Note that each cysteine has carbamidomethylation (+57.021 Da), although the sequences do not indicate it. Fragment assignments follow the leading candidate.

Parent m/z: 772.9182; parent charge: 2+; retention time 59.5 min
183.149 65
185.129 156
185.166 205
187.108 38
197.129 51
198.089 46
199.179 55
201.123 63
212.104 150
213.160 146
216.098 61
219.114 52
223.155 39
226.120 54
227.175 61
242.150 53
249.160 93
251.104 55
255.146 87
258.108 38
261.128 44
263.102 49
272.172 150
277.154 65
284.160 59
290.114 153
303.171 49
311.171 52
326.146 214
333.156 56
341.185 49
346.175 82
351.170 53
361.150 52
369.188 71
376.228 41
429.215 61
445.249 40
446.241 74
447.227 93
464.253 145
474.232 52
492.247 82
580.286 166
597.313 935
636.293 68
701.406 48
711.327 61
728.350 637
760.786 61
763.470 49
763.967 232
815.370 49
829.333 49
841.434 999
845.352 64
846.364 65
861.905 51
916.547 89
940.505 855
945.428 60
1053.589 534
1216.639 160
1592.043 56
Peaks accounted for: y2 at 272.17 | y5 at 597.31 | y6 at 728.35 | y7 at 841.43 | y8 at 940.51 | y9 at 1053.59 | y10 at 1216.64 | b2 at 185.13 | b3 at 242.15 | b5 at 492.25 | y2-NH3 at 255.15 | y3-NH3 at 369.19 | y5-NH3 at 580.29 | y6-NH3 at 711.33 | b4-H2O at 311.17 | b5-H2O at 474.23 | a5 at 464.25 | int(LV-CO) at 185.17 | int(AGS-H2O) at 198.09 | int(PN) at 212.10 | int(LV) at 213.16 | int(AGS) at 216.10 | int(YL-CO) at 249.16 | int(SY) at 251.10 | int(YL) at 277.15 | int(PNN) at 326.15
Possible identities:
1. LAGSYLVLMPNNPR [0.99]
Monoisotopic mass: 1543.8181 Da; Precursor mass error: +2.4 ppm; Matched intensity: 72%; Bonds covered: 9 of 13; Measured neutral mass: 1543.822 Da

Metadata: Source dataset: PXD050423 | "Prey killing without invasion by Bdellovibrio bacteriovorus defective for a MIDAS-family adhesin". Sample conditions: organism: Escherichia coli prey with Bdellovibrio bacteriovorus predator; strain: B. bacteriovorus HD100 Δbd0875 on E. coli S17-1; material: empty bdelloplasts enriched by Percoll gradient; genotype: predator deletion of bd0875 (MIDAS adhesin). Enzyme: trypsin. Fragmentation was carried out by HCD, with Q Exactive as the instrument.